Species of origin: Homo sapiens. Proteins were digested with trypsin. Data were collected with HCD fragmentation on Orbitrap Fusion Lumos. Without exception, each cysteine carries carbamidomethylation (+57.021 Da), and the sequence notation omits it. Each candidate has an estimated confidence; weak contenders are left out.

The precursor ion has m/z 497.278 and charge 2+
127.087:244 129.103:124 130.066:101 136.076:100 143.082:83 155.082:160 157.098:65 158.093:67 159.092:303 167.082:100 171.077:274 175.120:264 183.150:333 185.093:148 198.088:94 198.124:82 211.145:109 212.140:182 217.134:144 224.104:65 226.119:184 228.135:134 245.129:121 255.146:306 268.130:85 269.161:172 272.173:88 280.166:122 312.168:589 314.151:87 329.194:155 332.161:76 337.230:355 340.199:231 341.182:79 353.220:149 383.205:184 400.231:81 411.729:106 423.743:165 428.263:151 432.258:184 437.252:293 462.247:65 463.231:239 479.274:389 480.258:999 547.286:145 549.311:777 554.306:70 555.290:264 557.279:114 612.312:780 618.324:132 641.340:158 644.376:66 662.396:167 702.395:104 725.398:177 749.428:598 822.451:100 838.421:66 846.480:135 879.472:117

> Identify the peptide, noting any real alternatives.
  FPSLPDGVR(+6), probability 99%

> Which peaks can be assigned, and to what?
337.230 (y3+), 549.311 (y5+), 662.396 (y6+), 749.428 (y7+), 846.480 (y8+), 423.743 (y8++), 245.129 (b2+), 332.161 (b3+), 314.151 (b3-H2O+), 217.134 (a2+)

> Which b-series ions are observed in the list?
b2 and b3.

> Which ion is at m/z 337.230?
Peak m/z 337.230 -> y3+: the last 3 residues (GVR), charge 1+.

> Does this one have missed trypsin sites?
No site was missed.